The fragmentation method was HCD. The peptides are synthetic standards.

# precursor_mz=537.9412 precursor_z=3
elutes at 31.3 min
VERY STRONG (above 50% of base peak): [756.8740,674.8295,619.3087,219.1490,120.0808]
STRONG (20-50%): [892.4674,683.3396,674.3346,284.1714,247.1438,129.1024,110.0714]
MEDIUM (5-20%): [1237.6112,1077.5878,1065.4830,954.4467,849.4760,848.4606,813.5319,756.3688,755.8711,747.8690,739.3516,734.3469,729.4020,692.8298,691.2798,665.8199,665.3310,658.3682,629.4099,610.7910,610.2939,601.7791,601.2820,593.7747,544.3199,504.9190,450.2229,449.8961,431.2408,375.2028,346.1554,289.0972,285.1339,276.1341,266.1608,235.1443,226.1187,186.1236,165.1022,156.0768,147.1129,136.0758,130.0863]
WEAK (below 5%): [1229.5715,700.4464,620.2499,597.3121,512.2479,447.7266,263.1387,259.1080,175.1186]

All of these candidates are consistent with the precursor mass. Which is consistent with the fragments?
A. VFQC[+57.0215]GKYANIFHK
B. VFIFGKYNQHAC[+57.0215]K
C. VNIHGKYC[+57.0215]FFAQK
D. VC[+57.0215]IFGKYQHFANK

Final answer: A, VFQC[+57.0215]GKYANIFHK.

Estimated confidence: very high, 99%
Ion assignments: imm H (110.0714); imm F (120.0808); y1-H2O (129.1024); y1-NH3 (130.0863); imm Y (136.0758); y1 (147.1129); int(GK) (186.1236); a2 (219.1490); b2 (247.1438); y2-H2O (266.1608); int(FQ) (276.1341); y2 (284.1714); int(FH) (285.1339); int(QC[+57.0215]) (289.0972); int(C[+57.0215]GK) (346.1554); b3 (375.2028); y3 (431.2408); y12(3+) (504.9190); y4 (544.3199); y10-NH3(2+) (610.7910); y10(2+) (619.3087); y5 (658.3682); y11-NH3(2+) (674.8295); y11(2+) (683.3396); y6 (729.4020); y12(2+) (756.8740); y7 (892.4674); b8 (954.4467); y9 (1077.5878); y10 (1237.6112)